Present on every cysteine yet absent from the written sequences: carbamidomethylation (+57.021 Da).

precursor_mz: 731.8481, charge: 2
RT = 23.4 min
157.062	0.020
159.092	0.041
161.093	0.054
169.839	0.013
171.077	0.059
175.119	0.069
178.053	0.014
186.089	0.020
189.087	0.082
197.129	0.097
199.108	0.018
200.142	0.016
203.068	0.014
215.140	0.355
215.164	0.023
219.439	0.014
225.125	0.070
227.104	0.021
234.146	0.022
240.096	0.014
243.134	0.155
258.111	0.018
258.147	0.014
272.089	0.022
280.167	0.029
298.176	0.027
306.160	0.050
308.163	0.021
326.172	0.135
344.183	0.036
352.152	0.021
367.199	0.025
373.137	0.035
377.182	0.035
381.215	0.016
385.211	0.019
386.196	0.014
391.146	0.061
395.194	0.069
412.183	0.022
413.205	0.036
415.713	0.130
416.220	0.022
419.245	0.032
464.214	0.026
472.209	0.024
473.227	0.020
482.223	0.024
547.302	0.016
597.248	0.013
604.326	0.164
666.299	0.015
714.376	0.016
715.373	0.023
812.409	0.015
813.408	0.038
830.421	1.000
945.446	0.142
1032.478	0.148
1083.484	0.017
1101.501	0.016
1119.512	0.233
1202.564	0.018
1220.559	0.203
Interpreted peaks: y1 175.119; y2 306.160; y3 419.245; y4 547.302; y5 604.326; y7 830.421; y7 2+ 415.713; y8 945.446; y8 2+ 473.227; y9 1032.478; y10 1119.512; y11 1220.559; b2 243.134; b3 344.183; y7-H2O 812.409; y10-H2O 1101.501; b2-H2O 225.125; b3-H2O 326.172; b4-H2O 413.205; a2 215.140; int. TS-CO 161.093; int. TS-H2O 171.077; int. GQ 186.089; int. TS 189.087; int. PE-CO 199.108; int. SD 203.068; int. PE 227.104; int. TSSD 391.146; int. PEGQ 412.183
Plausible peptides:
1. ELTSSDPEGQIMR (0.99)
PTMs: none
Calculated mass: 1461.6770 Da
Intensity explained: 79%
Order not fixed by the main ion series: E1-L2, P7-E8

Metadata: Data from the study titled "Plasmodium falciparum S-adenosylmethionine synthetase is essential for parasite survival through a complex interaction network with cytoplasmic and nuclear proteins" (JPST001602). Recorded for this sample: organism: Plasmodium falciparum; strain: NF54; extract: streptavidin pull-down of biotinylated proteins; method: nanoLC-MS/MS Orbitrap Exploris 480 DDA positive mode. Protease used: trypsin. Dissociation method: HCD.